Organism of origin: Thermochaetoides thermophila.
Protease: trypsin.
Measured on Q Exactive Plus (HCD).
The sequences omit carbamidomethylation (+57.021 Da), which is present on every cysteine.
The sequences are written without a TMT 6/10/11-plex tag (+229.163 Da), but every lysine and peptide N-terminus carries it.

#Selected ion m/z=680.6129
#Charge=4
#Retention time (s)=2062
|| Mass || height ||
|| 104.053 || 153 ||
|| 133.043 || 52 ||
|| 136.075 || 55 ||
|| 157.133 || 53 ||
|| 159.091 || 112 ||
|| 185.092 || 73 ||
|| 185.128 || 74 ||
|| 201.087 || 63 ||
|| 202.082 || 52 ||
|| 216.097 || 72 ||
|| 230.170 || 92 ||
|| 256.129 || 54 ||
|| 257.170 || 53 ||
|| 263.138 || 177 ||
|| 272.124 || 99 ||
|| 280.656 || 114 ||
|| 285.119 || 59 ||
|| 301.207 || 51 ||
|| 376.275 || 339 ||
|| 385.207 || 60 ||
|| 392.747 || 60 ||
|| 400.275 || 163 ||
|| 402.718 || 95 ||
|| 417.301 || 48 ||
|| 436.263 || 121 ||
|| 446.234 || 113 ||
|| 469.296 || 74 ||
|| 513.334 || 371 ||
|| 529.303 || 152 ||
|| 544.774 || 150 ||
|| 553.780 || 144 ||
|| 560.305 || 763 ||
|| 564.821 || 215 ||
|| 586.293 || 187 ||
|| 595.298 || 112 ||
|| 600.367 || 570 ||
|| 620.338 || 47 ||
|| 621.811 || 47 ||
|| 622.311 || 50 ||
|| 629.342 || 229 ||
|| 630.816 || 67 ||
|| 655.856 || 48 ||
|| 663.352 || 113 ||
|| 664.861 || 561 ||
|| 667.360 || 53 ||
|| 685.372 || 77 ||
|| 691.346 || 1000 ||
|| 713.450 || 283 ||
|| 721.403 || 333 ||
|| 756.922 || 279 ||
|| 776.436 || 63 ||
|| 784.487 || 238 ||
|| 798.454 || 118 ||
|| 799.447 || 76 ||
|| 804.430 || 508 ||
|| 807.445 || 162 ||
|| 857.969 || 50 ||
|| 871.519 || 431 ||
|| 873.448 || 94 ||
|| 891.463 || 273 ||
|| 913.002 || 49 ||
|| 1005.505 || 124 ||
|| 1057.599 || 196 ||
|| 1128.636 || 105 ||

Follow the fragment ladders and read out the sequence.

The precursor at m/z 680.6129 with charge 4+ has a neutral mass of 2718.422 Da.

y ladder as read from the C-terminus, with water plus a proton (19.018) as the base:
y1 376.275: +357.257 = K(+229.16)
y2 513.334: +137.059 = H
y3 600.367: +87.033 = S
y4 713.450: +113.083 = L/I
y5 784.487: +71.037 = A
y6 871.519: +87.032 = S
y7 1057.599: +186.080 = W
y8 1128.636: +71.037 = A
Delta mass, final y ion to intact peptide (MH+): 1590.79 = a gap, left open

The b ladder begins at 1.007 (a proton) and is read from the N-terminus:
b1 301.207: +300.200 = A with the terminal +229.16
b2 400.275: +99.068 = V
b3 560.305: +160.030 = C(+57.02)
b4 691.346: +131.041 = M
b5 804.430: +113.084 = L/I
b6 891.463: +87.033 = S
b7 1005.505: +114.042 = N

Between the cleavages of b 1005.505 and y 1128.636, by the precursor mass: 586.30 = a gap, left open

That gives AVCMLSN(586.30 Da)AWSALSHK; these steps do not settle the rest. L stands for leucine or isoleucine, which have the same mass.

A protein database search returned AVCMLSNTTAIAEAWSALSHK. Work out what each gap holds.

Gap 586.30 -> TTAIAE (586.296)
The whole peptide comes to 2718.424 Da, against 2718.422 measured.

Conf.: 99%
Assigned peaks: y1 376.275 | y2 513.334 | y2++ 257.170 | y3 600.367 | y4 713.450 | y5 784.487 | y5++ 392.747 | y6 871.519 | y6++ 436.263 | y7 1057.599 | y7++ 529.303 | y8 1128.636 | y8++ 564.821 | y9++ 629.342 | y10++ 664.861 | y11++ 721.403 | y12++ 756.922 | y13++ 807.445 | y14++ 857.969 | b1 301.207 | b2 400.275 | b3 560.305 | b4 691.346 | b5 804.430 | b6 891.463 | b7 1005.505 | y9-H2O++ 620.338 | y10-H2O++ 655.856 | b6-H2O 873.448 | a4 663.352 | a5 776.436 | int(AI-CO) 157.133 | int(AI) 185.128 | int(AE) 201.087 | int(SN) 202.082 | int(NT) 216.097 | int(AEA) 272.124 | int(AIAE) 385.207 | immonium M 104.053 | immonium C(cam) 133.043 | immonium W 159.091 | cleaved tag 230.170